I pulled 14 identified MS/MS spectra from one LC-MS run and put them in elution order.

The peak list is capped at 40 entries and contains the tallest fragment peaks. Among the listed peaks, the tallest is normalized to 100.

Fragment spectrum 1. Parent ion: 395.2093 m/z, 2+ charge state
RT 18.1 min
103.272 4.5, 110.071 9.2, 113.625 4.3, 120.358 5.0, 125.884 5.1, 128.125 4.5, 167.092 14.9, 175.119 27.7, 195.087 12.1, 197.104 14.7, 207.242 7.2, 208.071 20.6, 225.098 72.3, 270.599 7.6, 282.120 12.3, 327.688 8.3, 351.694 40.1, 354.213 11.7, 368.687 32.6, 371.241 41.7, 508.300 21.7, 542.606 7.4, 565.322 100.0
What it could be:
  SHGHPVR (very high)
Interpreted peaks:
103.272 4.5 = unassigned, 110.071 9.2 = immonium H, 113.625 4.3 = unassigned, 120.358 5.0 = unassigned, 125.884 5.1 = unassigned, 128.125 4.5 = unassigned, 167.092 14.9 = int. HG-CO, 175.119 27.7 = y_1, 195.087 12.1 = int. HG, 197.104 14.7 = a_2, 207.242 7.2 = unassigned, 208.071 20.6 = unassigned, 225.098 72.3 = b_2, 270.599 7.6 = unassigned, 282.120 12.3 = b_3, 327.688 8.3 = unassigned, 351.694 40.1 = y_6^2, 354.213 11.7 = y_3-NH3, 368.687 32.6 = unassigned, 371.241 41.7 = y_3, 508.300 21.7 = y_4, 542.606 7.4 = unassigned, 565.322 100.0 = y_5

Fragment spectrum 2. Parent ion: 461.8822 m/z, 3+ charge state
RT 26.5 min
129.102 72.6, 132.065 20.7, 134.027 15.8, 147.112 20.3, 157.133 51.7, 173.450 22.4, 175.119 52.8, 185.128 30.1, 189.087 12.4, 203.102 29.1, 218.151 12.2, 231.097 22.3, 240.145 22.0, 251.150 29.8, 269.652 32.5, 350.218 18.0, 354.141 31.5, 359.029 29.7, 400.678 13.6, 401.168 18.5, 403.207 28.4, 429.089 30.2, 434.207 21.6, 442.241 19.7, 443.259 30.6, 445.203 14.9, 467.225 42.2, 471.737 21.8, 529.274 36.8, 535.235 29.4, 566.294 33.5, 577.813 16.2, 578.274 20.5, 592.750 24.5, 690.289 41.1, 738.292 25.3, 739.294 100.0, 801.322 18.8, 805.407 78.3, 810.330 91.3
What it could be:
  SEHLVQC[+58.0055]SSHAK (high)
Interpreted peaks:
129.102 72.6 = y_1-H2O, 132.065 20.7 = unassigned, 134.027 15.8 = unassigned, 147.112 20.3 = y_1, 157.133 51.7 = unassigned, 173.450 22.4 = unassigned, 175.119 52.8 = unassigned, 185.128 30.1 = unassigned, 189.087 12.4 = a_2, 203.102 29.1 = unassigned, 218.151 12.2 = y_2, 231.097 22.3 = unassigned, 240.145 22.0 = unassigned, 251.150 29.8 = unassigned, 269.652 32.5 = unassigned, 350.218 18.0 = int. HLV, 354.141 31.5 = b_3, 359.029 29.7 = unassigned, 400.678 13.6 = unassigned, 401.168 18.5 = y_7-NH3^2, 403.207 28.4 = unassigned, 429.089 30.2 = unassigned, 434.207 21.6 = unassigned, 442.241 19.7 = y_4, 443.259 30.6 = unassigned, 445.203 14.9 = unassigned, 467.225 42.2 = b_4, 471.737 21.8 = unassigned, 529.274 36.8 = y_5, 535.235 29.4 = unassigned, 566.294 33.5 = b_5, 577.813 16.2 = unassigned, 578.274 20.5 = unassigned, 592.750 24.5 = unassigned, 690.289 41.1 = y_6, 738.292 25.3 = unassigned, 739.294 100.0 = unassigned, 801.322 18.8 = y_7-NH3, 805.407 78.3 = unassigned, 810.330 91.3 = unassigned

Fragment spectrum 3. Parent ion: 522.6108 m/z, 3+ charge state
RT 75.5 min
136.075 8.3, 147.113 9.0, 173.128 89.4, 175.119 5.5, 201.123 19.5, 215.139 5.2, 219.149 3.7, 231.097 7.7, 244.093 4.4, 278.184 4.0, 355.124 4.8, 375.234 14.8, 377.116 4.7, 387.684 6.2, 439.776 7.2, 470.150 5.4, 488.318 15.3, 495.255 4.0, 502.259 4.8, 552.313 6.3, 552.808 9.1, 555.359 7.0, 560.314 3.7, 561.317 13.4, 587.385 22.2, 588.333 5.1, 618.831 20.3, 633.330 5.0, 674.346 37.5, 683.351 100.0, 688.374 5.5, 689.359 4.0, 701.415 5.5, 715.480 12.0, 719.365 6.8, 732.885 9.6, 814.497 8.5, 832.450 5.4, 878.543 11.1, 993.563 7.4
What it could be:
  TVEDQDYKVISIR (very high)
Interpreted peaks:
136.075 8.3 = immonium Y, 147.113 9.0 = unassigned, 173.128 89.4 = a_2, 175.119 5.5 = y_1, 201.123 19.5 = b_2, 215.139 5.2 = unassigned, 219.149 3.7 = unassigned, 231.097 7.7 = unassigned, 244.093 4.4 = int. DQ, 278.184 4.0 = unassigned, 355.124 4.8 = unassigned, 375.234 14.8 = y_3, 377.116 4.7 = unassigned, 387.684 6.2 = unassigned, 439.776 7.2 = y_7^2, 470.150 5.4 = unassigned, 488.318 15.3 = y_4, 495.255 4.0 = unassigned, 502.259 4.8 = unassigned, 552.313 6.3 = y_9-H2O^2, 552.808 9.1 = y_9-NH3^2, 555.359 7.0 = unassigned, 560.314 3.7 = unassigned, 561.317 13.4 = y_9^2, 587.385 22.2 = y_5, 588.333 5.1 = unassigned, 618.831 20.3 = y_10^2, 633.330 5.0 = unassigned, 674.346 37.5 = y_11-H2O^2, 683.351 100.0 = y_11^2, 688.374 5.5 = unassigned, 689.359 4.0 = unassigned, 701.415 5.5 = unassigned, 715.480 12.0 = y_6, 719.365 6.8 = unassigned, 732.885 9.6 = y_12^2, 814.497 8.5 = unassigned, 832.450 5.4 = unassigned, 878.543 11.1 = y_7, 993.563 7.4 = y_8

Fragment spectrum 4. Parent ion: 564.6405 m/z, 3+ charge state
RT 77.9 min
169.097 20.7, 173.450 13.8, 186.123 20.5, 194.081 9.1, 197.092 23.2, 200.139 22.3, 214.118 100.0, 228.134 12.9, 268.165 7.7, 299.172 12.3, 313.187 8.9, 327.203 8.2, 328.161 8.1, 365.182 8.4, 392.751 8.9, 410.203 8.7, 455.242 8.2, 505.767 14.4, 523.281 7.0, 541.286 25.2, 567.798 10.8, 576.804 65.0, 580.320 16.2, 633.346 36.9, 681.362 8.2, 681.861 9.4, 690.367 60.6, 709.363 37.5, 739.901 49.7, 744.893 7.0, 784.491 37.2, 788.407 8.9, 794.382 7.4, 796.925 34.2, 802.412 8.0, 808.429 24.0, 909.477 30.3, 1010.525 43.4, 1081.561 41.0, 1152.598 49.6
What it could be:
  VNVNIAATTVENYRK (very high)
Interpreted peaks:
169.097 20.7 = unassigned, 173.450 13.8 = unassigned, 186.123 20.5 = a_2, 194.081 9.1 = unassigned, 197.092 23.2 = b_2-NH3, 200.139 22.3 = int. NI-CO, 214.118 100.0 = b_2, 228.134 12.9 = int. NI, 268.165 7.7 = unassigned, 299.172 12.3 = int. NIA, 313.187 8.9 = b_3, 327.203 8.2 = int. VNI, 328.161 8.1 = int. NVN, 365.182 8.4 = unassigned, 392.751 8.9 = unassigned, 410.203 8.7 = b_4-NH3, 455.242 8.2 = y_7^2, 505.767 14.4 = y_8^2, 523.281 7.0 = unassigned, 541.286 25.2 = y_9^2, 567.798 10.8 = y_10-H2O^2, 576.804 65.0 = y_10^2, 580.320 16.2 = y_4, 633.346 36.9 = y_11^2, 681.362 8.2 = y_12-H2O^2, 681.861 9.4 = y_12-NH3^2, 690.367 60.6 = y_12^2, 709.363 37.5 = y_5, 739.901 49.7 = y_13^2, 744.893 7.0 = unassigned, 784.491 37.2 = unassigned, 788.407 8.9 = y_14-NH3^2, 794.382 7.4 = unassigned, 796.925 34.2 = y_14^2, 802.412 8.0 = unassigned, 808.429 24.0 = y_6, 909.477 30.3 = y_7, 1010.525 43.4 = y_8, 1081.561 41.0 = y_9, 1152.598 49.6 = y_10

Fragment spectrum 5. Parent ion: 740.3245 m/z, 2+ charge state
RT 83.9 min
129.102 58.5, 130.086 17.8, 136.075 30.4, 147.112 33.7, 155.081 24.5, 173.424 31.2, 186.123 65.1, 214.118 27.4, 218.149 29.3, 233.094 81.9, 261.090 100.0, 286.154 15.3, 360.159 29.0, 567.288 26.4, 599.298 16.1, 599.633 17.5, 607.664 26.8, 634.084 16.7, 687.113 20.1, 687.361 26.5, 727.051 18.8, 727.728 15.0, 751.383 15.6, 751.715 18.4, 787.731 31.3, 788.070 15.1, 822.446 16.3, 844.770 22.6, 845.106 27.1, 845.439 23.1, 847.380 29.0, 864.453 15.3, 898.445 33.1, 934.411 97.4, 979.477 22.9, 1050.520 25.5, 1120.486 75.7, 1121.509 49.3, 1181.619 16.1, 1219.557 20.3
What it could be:
  C[+58.0055]VVWSDDDNAAVK (high)
Interpreted peaks:
129.102 58.5 = y_1-H2O, 130.086 17.8 = y_1-NH3, 136.075 30.4 = unassigned, 147.112 33.7 = y_1, 155.081 24.5 = unassigned, 173.424 31.2 = unassigned, 186.123 65.1 = unassigned, 214.118 27.4 = unassigned, 218.149 29.3 = unassigned, 233.094 81.9 = a_2, 261.090 100.0 = b_2, 286.154 15.3 = unassigned, 360.159 29.0 = b_3, 567.288 26.4 = unassigned, 599.298 16.1 = unassigned, 599.633 17.5 = unassigned, 607.664 26.8 = unassigned, 634.084 16.7 = unassigned, 687.113 20.1 = unassigned, 687.361 26.5 = unassigned, 727.051 18.8 = unassigned, 727.728 15.0 = unassigned, 751.383 15.6 = unassigned, 751.715 18.4 = unassigned, 787.731 31.3 = unassigned, 788.070 15.1 = unassigned, 822.446 16.3 = unassigned, 844.770 22.6 = unassigned, 845.106 27.1 = unassigned, 845.439 23.1 = unassigned, 847.380 29.0 = y_8, 864.453 15.3 = unassigned, 898.445 33.1 = unassigned, 934.411 97.4 = y_9, 979.477 22.9 = unassigned, 1050.520 25.5 = unassigned, 1120.486 75.7 = y_10, 1121.509 49.3 = unassigned, 1181.619 16.1 = unassigned, 1219.557 20.3 = y_11

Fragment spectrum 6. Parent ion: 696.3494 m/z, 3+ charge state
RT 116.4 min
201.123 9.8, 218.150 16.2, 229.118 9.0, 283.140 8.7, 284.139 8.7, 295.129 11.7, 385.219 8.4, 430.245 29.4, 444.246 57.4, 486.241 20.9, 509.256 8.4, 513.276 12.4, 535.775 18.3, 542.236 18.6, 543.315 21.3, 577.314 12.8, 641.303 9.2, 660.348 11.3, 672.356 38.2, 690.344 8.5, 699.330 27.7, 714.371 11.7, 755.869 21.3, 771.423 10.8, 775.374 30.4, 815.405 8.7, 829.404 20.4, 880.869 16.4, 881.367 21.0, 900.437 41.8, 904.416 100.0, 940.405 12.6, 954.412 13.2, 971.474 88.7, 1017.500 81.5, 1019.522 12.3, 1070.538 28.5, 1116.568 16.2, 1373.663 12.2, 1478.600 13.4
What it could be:
  RIDQFDELVAGEHFPWK (very high)
Interpreted peaks:
201.123 9.8 = int. ID-CO, 218.150 16.2 = unassigned, 229.118 9.0 = int. ID, 283.140 8.7 = unassigned, 284.139 8.7 = int. PW, 295.129 11.7 = unassigned, 385.219 8.4 = b_3, 430.245 29.4 = y_3, 444.246 57.4 = unassigned, 486.241 20.9 = y_8^2, 509.256 8.4 = b_8^2, 513.276 12.4 = b_4, 535.775 18.3 = y_9^2, 542.236 18.6 = unassigned, 543.315 21.3 = unassigned, 577.314 12.8 = y_4, 641.303 9.2 = unassigned, 660.348 11.3 = b_5, 672.356 38.2 = unassigned, 690.344 8.5 = prec-H2O^3, 699.330 27.7 = unassigned, 714.371 11.7 = y_5, 755.869 21.3 = b_13^2, 771.423 10.8 = unassigned, 775.374 30.4 = b_6, 815.405 8.7 = unassigned, 829.404 20.4 = b_14^2, 880.869 16.4 = unassigned, 881.367 21.0 = unassigned, 900.437 41.8 = y_7, 904.416 100.0 = b_7, 940.405 12.6 = unassigned, 954.412 13.2 = unassigned, 971.474 88.7 = y_8, 1017.500 81.5 = b_8, 1019.522 12.3 = unassigned, 1070.538 28.5 = y_9, 1116.568 16.2 = b_9, 1373.663 12.2 = b_12, 1478.600 13.4 = unassigned

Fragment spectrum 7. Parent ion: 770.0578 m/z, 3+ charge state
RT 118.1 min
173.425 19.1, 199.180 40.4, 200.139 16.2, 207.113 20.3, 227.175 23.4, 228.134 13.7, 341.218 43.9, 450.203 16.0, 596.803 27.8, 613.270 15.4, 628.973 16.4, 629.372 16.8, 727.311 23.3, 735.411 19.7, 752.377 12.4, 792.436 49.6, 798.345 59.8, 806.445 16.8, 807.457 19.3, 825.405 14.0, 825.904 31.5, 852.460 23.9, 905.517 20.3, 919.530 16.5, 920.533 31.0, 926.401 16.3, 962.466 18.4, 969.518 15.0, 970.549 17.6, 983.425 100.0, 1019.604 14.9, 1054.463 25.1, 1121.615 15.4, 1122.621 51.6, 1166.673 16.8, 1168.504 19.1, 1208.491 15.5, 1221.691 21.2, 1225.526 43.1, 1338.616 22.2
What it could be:
  IINISSVSGVLGNAGQANYC[+58.0055]AAK (high)
Interpreted peaks:
173.425 19.1 = unassigned, 199.180 40.4 = a_2, 200.139 16.2 = y_2-H2O, 207.113 20.3 = unassigned, 227.175 23.4 = b_2, 228.134 13.7 = int. IN, 341.218 43.9 = b_3, 450.203 16.0 = y_4, 596.803 27.8 = unassigned, 613.270 15.4 = y_5, 628.973 16.4 = unassigned, 629.372 16.8 = unassigned, 727.311 23.3 = y_6, 735.411 19.7 = unassigned, 752.377 12.4 = unassigned, 792.436 49.6 = unassigned, 798.345 59.8 = y_7, 806.445 16.8 = unassigned, 807.457 19.3 = unassigned, 825.405 14.0 = unassigned, 825.904 31.5 = unassigned, 852.460 23.9 = unassigned, 905.517 20.3 = unassigned, 919.530 16.5 = unassigned, 920.533 31.0 = unassigned, 926.401 16.3 = y_8, 962.466 18.4 = unassigned, 969.518 15.0 = unassigned, 970.549 17.6 = b_10, 983.425 100.0 = y_9, 1019.604 14.9 = unassigned, 1054.463 25.1 = y_10, 1121.615 15.4 = unassigned, 1122.621 51.6 = unassigned, 1166.673 16.8 = unassigned, 1168.504 19.1 = y_11, 1208.491 15.5 = y_12-NH3, 1221.691 21.2 = unassigned, 1225.526 43.1 = y_12, 1338.616 22.2 = y_13

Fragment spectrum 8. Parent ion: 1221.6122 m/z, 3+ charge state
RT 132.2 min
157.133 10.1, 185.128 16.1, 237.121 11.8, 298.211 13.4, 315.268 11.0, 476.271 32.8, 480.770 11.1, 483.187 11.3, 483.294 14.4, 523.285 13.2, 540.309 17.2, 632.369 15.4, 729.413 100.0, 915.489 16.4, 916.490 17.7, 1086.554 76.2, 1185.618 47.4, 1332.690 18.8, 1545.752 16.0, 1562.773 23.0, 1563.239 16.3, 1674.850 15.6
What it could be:
  IALAGNPNC[+58.0055]GKTTLFNGLTGSNQFVGNWPGVTVEK (high)
Interpreted peaks:
157.133 10.1 = a_2, 185.128 16.1 = b_2, 237.121 11.8 = unassigned, 298.211 13.4 = b_3, 315.268 11.0 = unassigned, 476.271 32.8 = y_4, 480.770 11.1 = unassigned, 483.187 11.3 = unassigned, 483.294 14.4 = unassigned, 523.285 13.2 = b_6-NH3, 540.309 17.2 = b_6, 632.369 15.4 = unassigned, 729.413 100.0 = y_7, 915.489 16.4 = y_8, 916.490 17.7 = y_8 M+1, 1086.554 76.2 = y_10, 1185.618 47.4 = y_11, 1332.690 18.8 = y_12, 1545.752 16.0 = unassigned, 1562.773 23.0 = unassigned, 1563.239 16.3 = unassigned, 1674.850 15.6 = unassigned

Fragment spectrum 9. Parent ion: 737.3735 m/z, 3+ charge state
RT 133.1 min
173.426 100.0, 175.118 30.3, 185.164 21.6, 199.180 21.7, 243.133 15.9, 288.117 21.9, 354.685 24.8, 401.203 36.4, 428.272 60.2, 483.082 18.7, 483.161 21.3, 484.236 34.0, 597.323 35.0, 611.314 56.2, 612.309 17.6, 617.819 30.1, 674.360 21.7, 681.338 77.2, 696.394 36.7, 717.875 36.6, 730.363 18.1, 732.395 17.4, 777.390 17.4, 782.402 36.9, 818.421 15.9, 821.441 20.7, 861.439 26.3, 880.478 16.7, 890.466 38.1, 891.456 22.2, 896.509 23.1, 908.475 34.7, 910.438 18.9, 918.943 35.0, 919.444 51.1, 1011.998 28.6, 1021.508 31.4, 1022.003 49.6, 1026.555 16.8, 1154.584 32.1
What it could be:
  TGELIGDEIQEESLVLSSYK (high)
Interpreted peaks:
173.426 100.0 = unassigned, 175.118 30.3 = unassigned, 185.164 21.6 = unassigned, 199.180 21.7 = unassigned, 243.133 15.9 = unassigned, 288.117 21.9 = b_3, 354.685 24.8 = unassigned, 401.203 36.4 = b_4, 428.272 60.2 = unassigned, 483.082 18.7 = unassigned, 483.161 21.3 = unassigned, 484.236 34.0 = y_4, 597.323 35.0 = y_5, 611.314 56.2 = unassigned, 612.309 17.6 = unassigned, 617.819 30.1 = unassigned, 674.360 21.7 = unassigned, 681.338 77.2 = unassigned, 696.394 36.7 = y_6, 717.875 36.6 = unassigned, 730.363 18.1 = unassigned, 732.395 17.4 = unassigned, 777.390 17.4 = unassigned, 782.402 36.9 = unassigned, 818.421 15.9 = unassigned, 821.441 20.7 = unassigned, 861.439 26.3 = unassigned, 880.478 16.7 = unassigned, 890.466 38.1 = unassigned, 891.456 22.2 = unassigned, 896.509 23.1 = y_8, 908.475 34.7 = unassigned, 910.438 18.9 = b_9-H2O, 918.943 35.0 = unassigned, 919.444 51.1 = unassigned, 1011.998 28.6 = unassigned, 1021.508 31.4 = unassigned, 1022.003 49.6 = unassigned, 1026.555 16.8 = unassigned, 1154.584 32.1 = y_10

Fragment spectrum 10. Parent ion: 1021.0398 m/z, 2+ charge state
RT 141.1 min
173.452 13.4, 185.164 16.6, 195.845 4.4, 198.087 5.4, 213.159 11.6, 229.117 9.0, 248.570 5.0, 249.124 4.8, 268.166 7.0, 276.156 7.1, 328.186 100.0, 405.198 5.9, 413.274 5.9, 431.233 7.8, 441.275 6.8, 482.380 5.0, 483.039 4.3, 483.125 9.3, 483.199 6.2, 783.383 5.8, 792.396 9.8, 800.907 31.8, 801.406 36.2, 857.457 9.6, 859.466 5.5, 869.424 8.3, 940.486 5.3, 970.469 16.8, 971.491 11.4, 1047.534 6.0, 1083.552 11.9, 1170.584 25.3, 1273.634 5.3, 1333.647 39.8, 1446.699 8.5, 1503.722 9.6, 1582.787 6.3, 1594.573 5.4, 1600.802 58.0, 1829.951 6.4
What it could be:
  VIDLPGIYSLTSYTIEEK (very high)
Interpreted peaks:
173.452 13.4 = unassigned, 185.164 16.6 = a_2, 195.845 4.4 = unassigned, 198.087 5.4 = unassigned, 213.159 11.6 = b_2, 229.117 9.0 = int. ID, 248.570 5.0 = unassigned, 249.124 4.8 = unassigned, 268.166 7.0 = int. LPG, 276.156 7.1 = y_2, 328.186 100.0 = b_3, 405.198 5.9 = y_3, 413.274 5.9 = a_4, 431.233 7.8 = unassigned, 441.275 6.8 = b_4, 482.380 5.0 = unassigned, 483.039 4.3 = unassigned, 483.125 9.3 = unassigned, 483.199 6.2 = unassigned, 783.383 5.8 = unassigned, 792.396 9.8 = y_14-NH3^2, 800.907 31.8 = y_14^2, 801.406 36.2 = y_14^2 M+1, 857.457 9.6 = y_15^2, 859.466 5.5 = unassigned, 869.424 8.3 = y_7, 940.486 5.3 = unassigned, 970.469 16.8 = y_8, 971.491 11.4 = unassigned, 1047.534 6.0 = unassigned, 1083.552 11.9 = y_9, 1170.584 25.3 = y_10, 1273.634 5.3 = unassigned, 1333.647 39.8 = y_11, 1446.699 8.5 = unassigned, 1503.722 9.6 = unassigned, 1582.787 6.3 = y_14-H2O, 1594.573 5.4 = unassigned, 1600.802 58.0 = y_14, 1829.951 6.4 = unassigned

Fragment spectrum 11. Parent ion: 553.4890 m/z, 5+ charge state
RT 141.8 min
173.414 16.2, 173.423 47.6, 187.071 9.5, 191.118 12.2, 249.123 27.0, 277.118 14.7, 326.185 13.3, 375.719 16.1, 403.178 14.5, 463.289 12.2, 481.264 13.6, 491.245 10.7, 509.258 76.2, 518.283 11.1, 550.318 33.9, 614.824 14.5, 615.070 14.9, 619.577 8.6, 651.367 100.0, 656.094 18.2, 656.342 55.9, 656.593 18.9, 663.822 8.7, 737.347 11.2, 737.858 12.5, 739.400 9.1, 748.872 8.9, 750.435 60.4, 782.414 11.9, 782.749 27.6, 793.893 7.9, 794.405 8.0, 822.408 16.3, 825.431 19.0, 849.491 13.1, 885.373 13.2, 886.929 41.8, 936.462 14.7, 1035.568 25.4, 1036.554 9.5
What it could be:
  AAFEEAEHAAKFAELLGEVVTSSTKK (high)
Interpreted peaks:
173.414 16.2 = unassigned, 173.423 47.6 = unassigned, 187.071 9.5 = int. GE, 191.118 12.2 = unassigned, 249.123 27.0 = int. FE-CO, 277.118 14.7 = int. FE, 326.185 13.3 = y_6^2, 375.719 16.1 = y_7^2, 403.178 14.5 = unassigned, 463.289 12.2 = y_4, 481.264 13.6 = y_9-NH3^2, 491.245 10.7 = unassigned, 509.258 76.2 = unassigned, 518.283 11.1 = y_10^2, 550.318 33.9 = y_5, 614.824 14.5 = unassigned, 615.070 14.9 = unassigned, 619.577 8.6 = unassigned, 651.367 100.0 = y_6, 656.094 18.2 = unassigned, 656.342 55.9 = unassigned, 656.593 18.9 = unassigned, 663.822 8.7 = unassigned, 737.347 11.2 = unassigned, 737.858 12.5 = unassigned, 739.400 9.1 = y_21^3, 748.872 8.9 = unassigned, 750.435 60.4 = y_7, 782.414 11.9 = y_22^3, 782.749 27.6 = y_22^3 M+1, 793.893 7.9 = unassigned, 794.405 8.0 = unassigned, 822.408 16.3 = unassigned, 825.431 19.0 = y_23^3, 849.491 13.1 = y_8, 885.373 13.2 = b_8, 886.929 41.8 = unassigned, 936.462 14.7 = unassigned, 1035.568 25.4 = y_10, 1036.554 9.5 = unassigned

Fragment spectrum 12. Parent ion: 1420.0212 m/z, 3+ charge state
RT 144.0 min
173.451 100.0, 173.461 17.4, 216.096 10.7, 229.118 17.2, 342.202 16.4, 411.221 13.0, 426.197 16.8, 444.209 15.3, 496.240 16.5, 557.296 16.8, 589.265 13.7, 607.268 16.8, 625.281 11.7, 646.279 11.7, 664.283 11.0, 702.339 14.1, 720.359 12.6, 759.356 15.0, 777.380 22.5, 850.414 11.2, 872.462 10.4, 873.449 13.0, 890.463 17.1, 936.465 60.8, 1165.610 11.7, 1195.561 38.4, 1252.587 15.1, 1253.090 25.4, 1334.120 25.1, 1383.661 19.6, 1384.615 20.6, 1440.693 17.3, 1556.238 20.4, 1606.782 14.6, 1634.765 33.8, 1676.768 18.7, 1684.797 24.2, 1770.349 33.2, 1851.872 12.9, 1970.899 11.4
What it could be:
  IDLSQYGITGTTEIVYNPSYETLFEEETKPTLEGYEK (high)
Interpreted peaks:
173.451 100.0 = unassigned, 173.461 17.4 = unassigned, 216.096 10.7 = int. SQ, 229.118 17.2 = b_2, 342.202 16.4 = b_3, 411.221 13.0 = b_4-H2O, 426.197 16.8 = unassigned, 444.209 15.3 = int. DLSQ, 496.240 16.5 = y_4, 557.296 16.8 = b_5, 589.265 13.7 = unassigned, 607.268 16.8 = y_5-H2O, 625.281 11.7 = y_5, 646.279 11.7 = unassigned, 664.283 11.0 = unassigned, 702.339 14.1 = b_6-H2O, 720.359 12.6 = b_6, 759.356 15.0 = b_7-H2O, 777.380 22.5 = b_7, 850.414 11.2 = y_14^2, 872.462 10.4 = b_8-H2O, 873.449 13.0 = unassigned, 890.463 17.1 = b_8, 936.465 60.8 = y_8, 1165.610 11.7 = y_10, 1195.561 38.4 = y_20^2, 1252.587 15.1 = y_21^2, 1253.090 25.4 = y_21^2 M+1, 1334.120 25.1 = y_22^2, 1383.661 19.6 = y_23^2, 1384.615 20.6 = unassigned, 1440.693 17.3 = unassigned, 1556.238 20.4 = unassigned, 1606.782 14.6 = unassigned, 1634.765 33.8 = unassigned, 1676.768 18.7 = unassigned, 1684.797 24.2 = y_29^2, 1770.349 33.2 = unassigned, 1851.872 12.9 = unassigned, 1970.899 11.4 = unassigned

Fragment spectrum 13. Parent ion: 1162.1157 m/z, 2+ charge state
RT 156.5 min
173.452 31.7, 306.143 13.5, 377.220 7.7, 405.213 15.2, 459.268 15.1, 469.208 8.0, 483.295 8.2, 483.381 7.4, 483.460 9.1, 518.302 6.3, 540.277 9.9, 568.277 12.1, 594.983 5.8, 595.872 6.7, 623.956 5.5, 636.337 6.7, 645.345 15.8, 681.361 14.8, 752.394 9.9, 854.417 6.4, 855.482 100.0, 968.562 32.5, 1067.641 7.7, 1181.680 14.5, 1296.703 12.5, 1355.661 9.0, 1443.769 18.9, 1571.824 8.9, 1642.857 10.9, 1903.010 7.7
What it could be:
  AAYVYLAQFDNVLPIWGVQR (very high)
Interpreted peaks:
173.452 31.7 = unassigned, 306.143 13.5 = b_3, 377.220 7.7 = a_4, 405.213 15.2 = b_4, 459.268 15.1 = y_4, 469.208 8.0 = unassigned, 483.295 8.2 = unassigned, 483.381 7.4 = unassigned, 483.460 9.1 = unassigned, 518.302 6.3 = unassigned, 540.277 9.9 = a_5, 568.277 12.1 = b_5, 594.983 5.8 = unassigned, 595.872 6.7 = unassigned, 623.956 5.5 = unassigned, 636.337 6.7 = unassigned, 645.345 15.8 = y_5, 681.361 14.8 = b_6, 752.394 9.9 = b_7, 854.417 6.4 = unassigned, 855.482 100.0 = y_7, 968.562 32.5 = y_8, 1067.641 7.7 = y_9, 1181.680 14.5 = y_10, 1296.703 12.5 = y_11, 1355.661 9.0 = b_12, 1443.769 18.9 = y_12, 1571.824 8.9 = y_13, 1642.857 10.9 = y_14, 1903.010 7.7 = unassigned

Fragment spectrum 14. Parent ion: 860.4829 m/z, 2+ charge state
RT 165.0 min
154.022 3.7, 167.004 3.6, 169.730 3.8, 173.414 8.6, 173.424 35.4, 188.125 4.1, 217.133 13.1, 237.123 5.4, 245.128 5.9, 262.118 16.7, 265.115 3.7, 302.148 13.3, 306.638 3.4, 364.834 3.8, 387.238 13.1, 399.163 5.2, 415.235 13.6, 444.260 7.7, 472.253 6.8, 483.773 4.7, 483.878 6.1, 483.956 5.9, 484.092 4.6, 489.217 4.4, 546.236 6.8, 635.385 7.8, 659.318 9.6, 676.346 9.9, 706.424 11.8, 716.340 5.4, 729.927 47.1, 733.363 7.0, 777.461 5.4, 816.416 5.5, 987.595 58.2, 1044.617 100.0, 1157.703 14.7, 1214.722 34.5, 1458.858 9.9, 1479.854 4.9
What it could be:
  FNPFGLGPLAAYILAR (very high)
Interpreted peaks:
154.022 3.7 = unassigned, 167.004 3.6 = unassigned, 169.730 3.8 = unassigned, 173.414 8.6 = unassigned, 173.424 35.4 = unassigned, 188.125 4.1 = unassigned, 217.133 13.1 = int. PF-CO, 237.123 5.4 = unassigned, 245.128 5.9 = int. PF, 262.118 16.7 = b_2, 265.115 3.7 = unassigned, 302.148 13.3 = int. PFG, 306.638 3.4 = unassigned, 364.834 3.8 = unassigned, 387.238 13.1 = unassigned, 399.163 5.2 = unassigned, 415.235 13.6 = int. PFGL, 444.260 7.7 = unassigned, 472.253 6.8 = int. PFGLG, 483.773 4.7 = unassigned, 483.878 6.1 = unassigned, 483.956 5.9 = unassigned, 484.092 4.6 = unassigned, 489.217 4.4 = b_4-NH3, 546.236 6.8 = b_5-NH3, 635.385 7.8 = y_5, 659.318 9.6 = b_6-NH3, 676.346 9.9 = b_6, 706.424 11.8 = y_6, 716.340 5.4 = b_7-NH3, 729.927 47.1 = y_14^2, 733.363 7.0 = b_7, 777.461 5.4 = y_7, 816.416 5.5 = unassigned, 987.595 58.2 = y_9, 1044.617 100.0 = y_10, 1157.703 14.7 = y_11, 1214.722 34.5 = y_12, 1458.858 9.9 = unassigned, 1479.854 4.9 = unassigned

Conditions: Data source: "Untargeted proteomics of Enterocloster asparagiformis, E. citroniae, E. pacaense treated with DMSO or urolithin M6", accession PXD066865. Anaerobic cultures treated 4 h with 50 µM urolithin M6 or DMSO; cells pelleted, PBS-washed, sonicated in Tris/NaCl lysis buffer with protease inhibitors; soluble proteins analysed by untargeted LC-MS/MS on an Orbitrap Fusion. Cleaved with trypsin. Recorded on Orbitrap Fusion.